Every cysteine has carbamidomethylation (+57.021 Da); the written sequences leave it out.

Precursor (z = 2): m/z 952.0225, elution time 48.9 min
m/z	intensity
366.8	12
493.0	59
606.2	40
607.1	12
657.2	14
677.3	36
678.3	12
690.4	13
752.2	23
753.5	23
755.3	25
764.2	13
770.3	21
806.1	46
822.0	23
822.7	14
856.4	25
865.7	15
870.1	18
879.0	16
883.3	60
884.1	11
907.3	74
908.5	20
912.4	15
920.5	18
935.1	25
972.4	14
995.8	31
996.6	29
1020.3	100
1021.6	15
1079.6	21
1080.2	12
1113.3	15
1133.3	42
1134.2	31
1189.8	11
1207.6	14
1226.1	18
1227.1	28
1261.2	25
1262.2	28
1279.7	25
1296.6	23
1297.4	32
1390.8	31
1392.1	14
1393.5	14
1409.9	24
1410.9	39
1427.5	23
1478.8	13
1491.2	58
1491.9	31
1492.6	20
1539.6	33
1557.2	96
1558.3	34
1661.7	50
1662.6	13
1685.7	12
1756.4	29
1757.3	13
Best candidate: IQGITEQILTEALM(+15.99)QAK
Match confidence: 99%
Other possibilities: none close
Explained intensity: 49% | Backbone bonds with an ion: 11 of 16 | From protein: Polyribonucleotide nucleotidyltransferase (pnp, A0A2T5IRH4) | Position in protein: 515-531 | Measured neutral mass: 1902.030 Da
Assigned peaks:
366.8	12	?
493.0	59	y(4)
606.2	40	y(5)
607.1	12	y(5) 13C
657.2	14	?
677.3	36	y(6)
678.3	12	y(6) 13C
690.4	13	?
752.2	23	b(7)-H2O
753.5	23	?
755.3	25	?
764.2	13	?
770.3	21	b(7)
806.1	46	y(7)
822.0	23	?
822.7	14	?
856.4	25	?
865.7	15	?
870.1	18	?
879.0	16	?
883.3	60	b(8)
884.1	11	?
907.3	74	y(8)
908.5	20	?
912.4	15	?
920.5	18	?
935.1	25	?
972.4	14	?
995.8	31	?
996.6	29	b(9)
1020.3	100	y(9)
1021.6	15	?
1079.6	21	b(10)-H2O
1080.2	12	?
1113.3	15	?
1133.3	42	y(10)
1134.2	31	y(10) 13C
1189.8	11	?
1207.6	14	?
1226.1	18	?
1227.1	28	?
1261.2	25	?
1262.2	28	?
1279.7	25	?
1296.6	23	?
1297.4	32	b(12)
1390.8	31	y(12)
1392.1	14	?
1393.5	14	b(13)-NH3
1409.9	24	?
1410.9	39	b(13)
1427.5	23	?
1478.8	13	?
1491.2	58	?
1491.9	31	y(13)
1492.6	20	?
1539.6	33	b(14)-H2O
1557.2	96	?
1558.3	34	?
1661.7	50	y(15)
1662.6	13	y(15) 13C
1685.7	12	b(15)
1756.4	29	?
1757.3	13	?

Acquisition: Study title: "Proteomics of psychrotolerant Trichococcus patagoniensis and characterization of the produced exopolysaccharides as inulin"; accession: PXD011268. In terms of species, the sample is from Trichococcus patagoniensis. Sample conditions: strain: DSM 18806T; material: cells; treatment: growth at 30 °C; extract: French press lysate, in-gel tryptic digest; fraction: gel slice a. Proteolytic enzyme: trypsin. Instrument and fragmentation method: LTQ Orbitrap, CID. Fragment m/z values are accurate only to about 0.5.